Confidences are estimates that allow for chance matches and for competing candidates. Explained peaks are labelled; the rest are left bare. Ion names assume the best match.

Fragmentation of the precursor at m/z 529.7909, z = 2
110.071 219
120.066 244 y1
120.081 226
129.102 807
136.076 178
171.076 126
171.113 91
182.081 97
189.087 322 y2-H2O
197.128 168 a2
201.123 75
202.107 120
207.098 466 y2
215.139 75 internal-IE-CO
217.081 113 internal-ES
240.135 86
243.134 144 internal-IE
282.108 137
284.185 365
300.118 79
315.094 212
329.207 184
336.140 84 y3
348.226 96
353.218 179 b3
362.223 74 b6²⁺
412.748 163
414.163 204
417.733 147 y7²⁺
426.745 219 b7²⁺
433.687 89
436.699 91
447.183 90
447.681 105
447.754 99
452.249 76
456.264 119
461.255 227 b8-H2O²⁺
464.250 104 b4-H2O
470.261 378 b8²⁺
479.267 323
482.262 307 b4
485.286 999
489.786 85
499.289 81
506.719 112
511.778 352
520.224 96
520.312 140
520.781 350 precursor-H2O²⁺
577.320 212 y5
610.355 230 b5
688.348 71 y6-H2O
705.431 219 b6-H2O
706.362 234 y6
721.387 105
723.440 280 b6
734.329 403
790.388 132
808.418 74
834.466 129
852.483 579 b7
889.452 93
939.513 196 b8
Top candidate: (-17.03)-QLKEKIEST, 99%
Modifications: cyclisation to pyroglutamate on the N-terminus
Monoisotopic mass: 1057.5655 Da
Matched intensity: 44%
Cleavages seen: 7 of 8
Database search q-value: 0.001
Taxon: Homo sapiens
Neutral mass: 1057.567 Da

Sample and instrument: Sample organism: Homo sapiens. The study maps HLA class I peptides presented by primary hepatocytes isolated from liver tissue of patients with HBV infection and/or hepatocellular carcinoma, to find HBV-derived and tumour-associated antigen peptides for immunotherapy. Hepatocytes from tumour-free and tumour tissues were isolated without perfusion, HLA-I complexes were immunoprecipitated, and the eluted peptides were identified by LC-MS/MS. Experimental condition: extract: HLA-I bound peptides (immunoprecipitation). Take into account that no protease digestion was applied to these peptides. The measurements used Orbitrap Fusion Lumos as the mass spectrometer and HCD for fragmentation.